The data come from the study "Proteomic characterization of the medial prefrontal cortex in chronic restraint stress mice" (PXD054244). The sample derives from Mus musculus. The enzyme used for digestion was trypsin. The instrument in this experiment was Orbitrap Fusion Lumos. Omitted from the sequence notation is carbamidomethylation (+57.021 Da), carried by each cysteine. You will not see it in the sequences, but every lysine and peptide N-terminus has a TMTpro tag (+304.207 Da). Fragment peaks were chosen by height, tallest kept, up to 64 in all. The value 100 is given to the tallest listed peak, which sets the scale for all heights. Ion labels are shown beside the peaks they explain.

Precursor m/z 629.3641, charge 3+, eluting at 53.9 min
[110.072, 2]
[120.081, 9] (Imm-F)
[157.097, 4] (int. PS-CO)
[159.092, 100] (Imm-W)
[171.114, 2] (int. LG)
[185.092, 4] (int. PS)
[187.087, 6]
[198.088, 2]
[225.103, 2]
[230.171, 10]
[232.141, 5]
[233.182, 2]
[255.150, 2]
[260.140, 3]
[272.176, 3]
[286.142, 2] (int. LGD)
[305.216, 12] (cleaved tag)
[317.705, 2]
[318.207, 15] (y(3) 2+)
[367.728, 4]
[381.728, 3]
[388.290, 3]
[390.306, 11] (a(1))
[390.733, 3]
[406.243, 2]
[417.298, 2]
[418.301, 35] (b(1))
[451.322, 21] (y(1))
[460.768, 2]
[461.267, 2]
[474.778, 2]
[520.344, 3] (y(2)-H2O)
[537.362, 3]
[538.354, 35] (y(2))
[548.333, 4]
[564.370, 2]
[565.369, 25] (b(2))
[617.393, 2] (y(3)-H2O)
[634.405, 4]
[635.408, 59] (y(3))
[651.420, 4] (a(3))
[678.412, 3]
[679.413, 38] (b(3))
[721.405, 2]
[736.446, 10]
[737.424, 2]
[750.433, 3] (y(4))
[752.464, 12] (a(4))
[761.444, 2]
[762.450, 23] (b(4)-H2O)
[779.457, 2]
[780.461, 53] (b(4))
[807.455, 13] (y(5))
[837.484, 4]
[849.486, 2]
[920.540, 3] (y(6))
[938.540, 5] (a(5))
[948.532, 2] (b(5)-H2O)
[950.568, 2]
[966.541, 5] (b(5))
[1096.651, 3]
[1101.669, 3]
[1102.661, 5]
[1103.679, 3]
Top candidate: IFNTWLGDPSK
Probability correct: 0.99
PTMs: only the fixed ones; Chemical formula: C76[13C]14H138N16[15N]4O23; Calculated mass: 1885.0595 Da; Explained intensity: 81%; Protein: 4-aminobutyrate aminotransferase, mitochondrial (Abat, P61922); Location: 378-388; Stretches of unproven order: none